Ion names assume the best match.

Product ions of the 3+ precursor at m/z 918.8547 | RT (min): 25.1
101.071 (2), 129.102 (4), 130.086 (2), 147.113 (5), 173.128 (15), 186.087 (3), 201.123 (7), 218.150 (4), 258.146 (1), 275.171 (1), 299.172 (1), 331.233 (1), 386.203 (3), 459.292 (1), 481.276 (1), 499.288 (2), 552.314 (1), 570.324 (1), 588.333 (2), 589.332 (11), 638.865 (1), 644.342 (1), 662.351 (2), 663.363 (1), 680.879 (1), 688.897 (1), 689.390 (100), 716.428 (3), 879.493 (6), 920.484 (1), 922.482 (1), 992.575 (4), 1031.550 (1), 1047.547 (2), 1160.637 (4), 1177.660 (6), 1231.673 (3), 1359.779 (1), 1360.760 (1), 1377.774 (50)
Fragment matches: 147.113 is y1 +K | 218.150 is y2 +A | 331.233 is y3 +L | 459.292 is y4 +Q | 588.333 is y5 +E | 716.428 is y6 +K | 879.493 is y7 +Y | 992.575 is y8 +L | 1177.660 is y10 +GQ | 589.332 is y10(2+) | 638.865 is y11(2+) +V | 689.390 is b12(2+) | 129.102 is y1-18 | 130.086 is y1-17 | 201.123 is y2-17 | 570.324 is y5-18 | 552.314 is y9-17(2+) | 1160.637 is y10-17 | 1360.760 is y12-17 | 186.087 is internal GQ | 258.146 is internal KE | 299.172 is internal GQL | 386.203 is internal KEQ | 499.288 is internal KEQL | 101.071 is imm Q
Best match: PGAFKTRKGMFRTVGQLYKEQLAK
Confidence in the match: 0.90
Theoretical neutral mass: 2753.5163 Da | Precursor mass error: +9.4 ppm | Matched intensity: 68% | Bond coverage: 11 of 23 | Neutral mass: 2753.542 Da | Residues whose order the peaks leave open: P1-R12, G15-Q16

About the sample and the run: The sample originates from Homo sapiens. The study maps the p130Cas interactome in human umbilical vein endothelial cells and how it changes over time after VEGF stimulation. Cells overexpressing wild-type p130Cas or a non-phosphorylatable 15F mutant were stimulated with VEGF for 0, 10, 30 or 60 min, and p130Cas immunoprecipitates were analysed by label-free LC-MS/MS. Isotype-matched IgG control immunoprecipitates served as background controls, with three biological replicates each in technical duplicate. Sample conditions: strain: HUVEC; material: endothelial cell lysate immunoprecipitate; method: nanoLC-MS/MS Q Exactive, label-free DDA. Spectra were acquired by HCD fragmentation.